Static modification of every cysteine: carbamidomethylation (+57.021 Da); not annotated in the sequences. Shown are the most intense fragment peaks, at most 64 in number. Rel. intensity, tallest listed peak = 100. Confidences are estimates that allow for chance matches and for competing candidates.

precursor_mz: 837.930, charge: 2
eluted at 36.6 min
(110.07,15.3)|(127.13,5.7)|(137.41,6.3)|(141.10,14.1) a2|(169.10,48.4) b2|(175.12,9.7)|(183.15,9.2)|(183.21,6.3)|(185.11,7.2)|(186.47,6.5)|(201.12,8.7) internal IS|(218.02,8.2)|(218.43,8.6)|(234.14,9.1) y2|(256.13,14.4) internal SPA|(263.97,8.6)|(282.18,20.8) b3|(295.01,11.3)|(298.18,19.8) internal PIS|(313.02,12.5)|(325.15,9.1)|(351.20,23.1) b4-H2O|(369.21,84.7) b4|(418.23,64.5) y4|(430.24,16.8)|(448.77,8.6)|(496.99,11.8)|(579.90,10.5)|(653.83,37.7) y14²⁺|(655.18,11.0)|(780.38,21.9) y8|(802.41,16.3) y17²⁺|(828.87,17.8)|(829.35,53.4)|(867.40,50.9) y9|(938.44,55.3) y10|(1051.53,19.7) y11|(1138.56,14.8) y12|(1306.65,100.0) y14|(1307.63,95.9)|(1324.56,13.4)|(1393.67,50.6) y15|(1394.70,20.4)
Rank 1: APISPASIASSSSTPSSK [almost certain]
PTMs: none
Calculated monoisotopic mass: 1673.8472 Da
Backbone bonds with an ion: 11 of 17
Protein: Transducin-like enhancer protein 4 (TLE4, Q04727)
Location: 289-306
Organism: Homo sapiens
Neutral mass: 1673.845 Da

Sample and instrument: The sample material stems from Homo sapiens. Fragment ions were generated by HCD.